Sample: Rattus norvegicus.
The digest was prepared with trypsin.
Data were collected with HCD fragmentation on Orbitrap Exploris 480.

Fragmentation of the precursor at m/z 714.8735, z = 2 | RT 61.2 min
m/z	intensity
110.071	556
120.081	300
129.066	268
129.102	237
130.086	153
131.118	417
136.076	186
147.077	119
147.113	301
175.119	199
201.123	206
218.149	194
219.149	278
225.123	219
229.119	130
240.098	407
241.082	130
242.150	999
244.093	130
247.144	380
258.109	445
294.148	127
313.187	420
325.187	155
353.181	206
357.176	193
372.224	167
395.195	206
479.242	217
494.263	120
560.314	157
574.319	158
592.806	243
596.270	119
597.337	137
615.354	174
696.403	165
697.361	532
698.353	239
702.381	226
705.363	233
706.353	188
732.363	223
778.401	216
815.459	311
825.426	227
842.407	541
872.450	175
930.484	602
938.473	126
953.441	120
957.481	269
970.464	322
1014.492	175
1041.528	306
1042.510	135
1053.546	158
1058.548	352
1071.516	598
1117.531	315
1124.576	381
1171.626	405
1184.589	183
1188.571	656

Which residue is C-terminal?
Lysine (K)

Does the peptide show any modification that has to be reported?
No, none.

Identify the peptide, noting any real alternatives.
EQLQDLQDQIAK
Conf.: secure

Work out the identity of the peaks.
930.484 (y8), 258.109 (b2), 313.187 (int QIA), 240.098 (b2-H2O), 1171.626 (y10), 1058.548 (y9), 970.464 (b8), 815.459 (y7), 1041.528 (y9-NH3), 147.113 (y1), 129.102 (y1-H2O), 702.381 (y6), 201.123 (y2-NH3), 353.181 (b3-H2O), 218.149 (y2), 357.176 (int LQD), 706.353 (precursor-NH3²⁺), 574.319 (y5), 130.086 (y1-NH3), 241.082 (b2-NH3), 596.270 (b5-H2O)
Further peaks fit a co-eluting peptide: FVIGGPQGDAGVTGR/2 at m/z 715.87, with 175.119 (y1), 247.144 (b2), 560.314 (y6), 732.363 (y8), 957.481 (y10), 1014.492 (y11), 1071.516 (y12)